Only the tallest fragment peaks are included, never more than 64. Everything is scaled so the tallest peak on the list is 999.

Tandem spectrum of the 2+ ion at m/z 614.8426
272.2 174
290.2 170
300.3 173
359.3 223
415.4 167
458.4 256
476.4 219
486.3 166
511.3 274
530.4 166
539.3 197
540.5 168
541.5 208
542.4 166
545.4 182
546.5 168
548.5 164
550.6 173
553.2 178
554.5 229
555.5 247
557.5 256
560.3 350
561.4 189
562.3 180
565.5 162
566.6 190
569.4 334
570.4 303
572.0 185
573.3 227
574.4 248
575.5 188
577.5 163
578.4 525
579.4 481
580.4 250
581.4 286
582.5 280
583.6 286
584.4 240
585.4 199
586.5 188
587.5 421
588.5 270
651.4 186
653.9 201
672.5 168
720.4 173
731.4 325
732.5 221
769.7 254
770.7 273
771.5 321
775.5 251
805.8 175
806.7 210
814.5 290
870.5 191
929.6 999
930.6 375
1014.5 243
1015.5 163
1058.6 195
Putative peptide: [Carbamidomethyl]-LEDEQVVVLK
Conf.: 0.75
Close rivals: LE[Carbamidomethyl]DEQVVVLK (prob. 0.10)
The fragments leave the site open.
Measured neutral mass: 1227.671 Da
Explained peaks (top candidate):
272.2 174 a2
290.2 170 ?
300.3 173 b2
359.3 223 y3
415.4 167 b3
458.4 256 y4
476.4 219 ?
486.3 166 ?
511.3 274 ?
530.4 166 ?
539.3 197 ?
540.5 168 ?
541.5 208 ?
542.4 166 ?
545.4 182 ?
546.5 168 ?
548.5 164 ?
550.6 173 ?
553.2 178 ?
554.5 229 ?
555.5 247 ?
557.5 256 y5
560.3 350 ?
561.4 189 ?
562.3 180 ?
565.5 162 ?
566.6 190 ?
569.4 334 ?
570.4 303 ?
572.0 185 ?
573.3 227 ?
574.4 248 ?
575.5 188 ?
577.5 163 ?
578.4 525 ?
579.4 481 ?
580.4 250 ?
581.4 286 ?
582.5 280 ?
583.6 286 ?
584.4 240 ?
585.4 199 ?
586.5 188 ?
587.5 421 ?
588.5 270 ?
651.4 186 ?
653.9 201 ?
672.5 168 ?
720.4 173 ?
731.4 325 ?
732.5 221 ?
769.7 254 ?
770.7 273 ?
771.5 321 b6
775.5 251 ?
805.8 175 ?
806.7 210 ?
814.5 290 y7
870.5 191 b7
929.6 999 y8
930.6 375 y8 13C
1014.5 243 ?
1015.5 163 ?
1058.6 195 y9

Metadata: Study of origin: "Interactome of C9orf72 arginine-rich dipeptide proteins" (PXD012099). Organism of origin: Drosophila melanogaster. Sample conditions: material: brain (adult neurons); genotype: elavGS-driven polyGR (90-100 repeats) with GSTAP tag; treatment: bait: polyGR; extract: tandem affinity purification (GSTAP). For digestion, trypsin was used. Fragmentation was carried out by CID, with LTQ Orbitrap Velos as the instrument. Fragments were measured at unit resolution, so match them within 0.5 m/z.